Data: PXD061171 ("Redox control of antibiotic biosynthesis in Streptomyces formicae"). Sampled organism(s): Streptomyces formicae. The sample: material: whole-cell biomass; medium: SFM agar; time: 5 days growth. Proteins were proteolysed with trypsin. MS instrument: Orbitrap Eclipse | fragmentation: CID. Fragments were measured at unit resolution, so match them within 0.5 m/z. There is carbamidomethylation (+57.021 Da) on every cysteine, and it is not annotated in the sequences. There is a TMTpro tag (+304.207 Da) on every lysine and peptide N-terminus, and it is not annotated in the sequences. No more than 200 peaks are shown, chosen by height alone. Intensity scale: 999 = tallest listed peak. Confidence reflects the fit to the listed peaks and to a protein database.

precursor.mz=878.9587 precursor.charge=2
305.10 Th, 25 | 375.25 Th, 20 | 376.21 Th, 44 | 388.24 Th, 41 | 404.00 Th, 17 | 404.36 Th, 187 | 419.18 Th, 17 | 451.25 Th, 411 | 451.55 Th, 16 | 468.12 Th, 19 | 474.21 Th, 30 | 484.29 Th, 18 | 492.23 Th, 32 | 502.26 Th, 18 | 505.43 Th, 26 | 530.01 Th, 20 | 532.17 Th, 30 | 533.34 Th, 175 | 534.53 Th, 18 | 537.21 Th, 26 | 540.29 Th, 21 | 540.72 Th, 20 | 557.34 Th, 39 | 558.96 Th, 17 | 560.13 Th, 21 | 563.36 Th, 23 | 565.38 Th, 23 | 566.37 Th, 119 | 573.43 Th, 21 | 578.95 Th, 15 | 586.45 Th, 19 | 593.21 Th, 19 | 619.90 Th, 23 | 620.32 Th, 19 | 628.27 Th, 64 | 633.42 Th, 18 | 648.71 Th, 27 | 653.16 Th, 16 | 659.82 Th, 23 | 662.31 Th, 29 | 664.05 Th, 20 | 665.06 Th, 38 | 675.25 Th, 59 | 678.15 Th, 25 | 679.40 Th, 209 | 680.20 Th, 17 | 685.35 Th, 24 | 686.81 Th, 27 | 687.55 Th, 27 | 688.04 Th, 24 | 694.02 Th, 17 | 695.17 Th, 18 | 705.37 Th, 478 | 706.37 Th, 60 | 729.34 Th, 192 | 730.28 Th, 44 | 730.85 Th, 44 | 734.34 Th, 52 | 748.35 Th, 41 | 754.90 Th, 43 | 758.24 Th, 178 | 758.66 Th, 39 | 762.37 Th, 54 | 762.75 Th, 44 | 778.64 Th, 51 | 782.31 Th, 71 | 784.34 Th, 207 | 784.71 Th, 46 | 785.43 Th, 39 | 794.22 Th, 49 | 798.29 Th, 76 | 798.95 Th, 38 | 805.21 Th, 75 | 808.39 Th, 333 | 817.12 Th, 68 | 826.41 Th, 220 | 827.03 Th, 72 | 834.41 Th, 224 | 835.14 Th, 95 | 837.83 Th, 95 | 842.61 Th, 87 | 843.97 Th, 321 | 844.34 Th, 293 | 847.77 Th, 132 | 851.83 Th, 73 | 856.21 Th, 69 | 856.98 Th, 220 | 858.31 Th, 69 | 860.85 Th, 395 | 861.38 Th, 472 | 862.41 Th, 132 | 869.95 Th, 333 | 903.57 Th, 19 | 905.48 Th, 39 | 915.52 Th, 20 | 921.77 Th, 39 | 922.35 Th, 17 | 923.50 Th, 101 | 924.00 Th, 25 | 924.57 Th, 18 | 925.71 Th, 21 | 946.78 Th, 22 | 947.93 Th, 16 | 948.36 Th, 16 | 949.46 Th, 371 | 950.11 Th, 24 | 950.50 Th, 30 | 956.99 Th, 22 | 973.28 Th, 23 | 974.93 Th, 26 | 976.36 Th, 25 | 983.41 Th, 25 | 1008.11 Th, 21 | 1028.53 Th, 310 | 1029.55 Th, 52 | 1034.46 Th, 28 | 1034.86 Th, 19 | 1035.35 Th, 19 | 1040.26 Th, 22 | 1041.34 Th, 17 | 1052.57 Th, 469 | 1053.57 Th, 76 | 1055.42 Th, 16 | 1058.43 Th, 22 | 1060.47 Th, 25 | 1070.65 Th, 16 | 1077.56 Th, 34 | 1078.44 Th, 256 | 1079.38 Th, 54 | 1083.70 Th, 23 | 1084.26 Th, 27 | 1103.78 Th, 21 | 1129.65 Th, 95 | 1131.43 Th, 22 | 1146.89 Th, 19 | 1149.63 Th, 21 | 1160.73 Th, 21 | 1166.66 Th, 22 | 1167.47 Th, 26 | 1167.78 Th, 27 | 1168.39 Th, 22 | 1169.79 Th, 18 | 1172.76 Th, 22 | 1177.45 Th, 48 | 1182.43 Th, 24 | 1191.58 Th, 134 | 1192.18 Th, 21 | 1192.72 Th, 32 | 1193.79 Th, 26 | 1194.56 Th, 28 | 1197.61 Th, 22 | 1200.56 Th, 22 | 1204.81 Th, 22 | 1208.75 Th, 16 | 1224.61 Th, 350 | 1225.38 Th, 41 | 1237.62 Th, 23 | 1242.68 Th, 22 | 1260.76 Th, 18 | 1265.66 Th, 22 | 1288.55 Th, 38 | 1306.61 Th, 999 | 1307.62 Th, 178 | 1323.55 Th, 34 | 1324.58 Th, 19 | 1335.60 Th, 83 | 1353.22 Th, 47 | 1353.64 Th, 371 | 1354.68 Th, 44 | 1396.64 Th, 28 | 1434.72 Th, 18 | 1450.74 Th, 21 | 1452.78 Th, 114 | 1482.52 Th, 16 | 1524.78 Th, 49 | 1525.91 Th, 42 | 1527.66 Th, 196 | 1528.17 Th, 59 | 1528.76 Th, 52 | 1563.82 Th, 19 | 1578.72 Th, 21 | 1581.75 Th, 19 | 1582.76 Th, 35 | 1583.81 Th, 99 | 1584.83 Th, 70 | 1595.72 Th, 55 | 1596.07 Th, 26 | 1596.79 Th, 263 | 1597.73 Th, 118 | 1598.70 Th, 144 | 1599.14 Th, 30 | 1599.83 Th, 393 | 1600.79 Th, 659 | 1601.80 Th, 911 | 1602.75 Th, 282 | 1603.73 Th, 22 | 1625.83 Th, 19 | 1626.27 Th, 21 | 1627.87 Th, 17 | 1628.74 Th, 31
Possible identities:
1. VEGDEDELDK (confidence 99%)
PTMs: only the fixed ones; Theoretical neutral mass: 1755.9024 Da; Backbone bonds with an ion: 8 of 9; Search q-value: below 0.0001; Source protein: S-adenosylmethionine synthase (metK, A0A291Q450); Position in protein: 115-124
Annotation:
ion	m/z
b(9)	1306.61
b(4)	705.37
y(6)	1052.57
y(1)	451.25
b(6)	949.46
y(9)	1353.64
y(8)	1224.61
y(4)	808.39
precursor-H2O^2	869.95
b(7)	1078.44
b(5)	834.41
y(3)	679.40
b(1)	404.36
b(9) M+1	1307.62
b(2)	533.34
b(8)	1191.58
y(2)	566.37
y(5)	923.50
y(9)-H2O	1335.60
y(6) M+1	1053.57
b(4) M+1	706.37
b(7) M+1	1079.38
y(9) M+1	1354.68
a(1)	376.21
y(5)-H2O	905.48
b(9)-H2O	1288.55
b(7)-H2O	1060.47
y(7)-H2O	1149.63
b(2) M+1	534.53